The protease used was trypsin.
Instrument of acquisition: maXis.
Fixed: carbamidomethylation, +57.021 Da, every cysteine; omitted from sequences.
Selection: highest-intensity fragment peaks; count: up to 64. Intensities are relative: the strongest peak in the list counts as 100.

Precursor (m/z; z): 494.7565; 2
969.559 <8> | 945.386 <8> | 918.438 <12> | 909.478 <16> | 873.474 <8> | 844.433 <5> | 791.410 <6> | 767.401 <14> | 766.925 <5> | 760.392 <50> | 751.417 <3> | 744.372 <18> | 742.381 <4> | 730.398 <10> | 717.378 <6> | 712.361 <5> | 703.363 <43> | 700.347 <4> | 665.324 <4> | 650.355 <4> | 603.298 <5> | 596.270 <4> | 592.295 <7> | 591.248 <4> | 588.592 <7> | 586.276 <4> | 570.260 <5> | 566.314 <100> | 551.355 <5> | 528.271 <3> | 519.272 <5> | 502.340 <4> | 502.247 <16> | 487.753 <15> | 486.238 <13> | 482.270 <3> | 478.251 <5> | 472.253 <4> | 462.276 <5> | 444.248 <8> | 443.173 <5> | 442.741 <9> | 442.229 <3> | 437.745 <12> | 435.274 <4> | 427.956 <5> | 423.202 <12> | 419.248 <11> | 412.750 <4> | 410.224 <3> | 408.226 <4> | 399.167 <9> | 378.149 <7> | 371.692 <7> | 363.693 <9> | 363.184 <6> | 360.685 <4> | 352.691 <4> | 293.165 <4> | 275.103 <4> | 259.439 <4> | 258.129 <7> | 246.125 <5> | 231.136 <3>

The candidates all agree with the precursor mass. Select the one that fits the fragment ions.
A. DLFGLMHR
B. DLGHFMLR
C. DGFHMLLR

DLGHFMLR, choice B.

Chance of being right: 98%
Ion assignments:
y3 419.248
y4 566.314
y5 703.363
y6 760.392
y7 873.474
b4 423.202
b5 570.260
precursor-NH3++ 486.238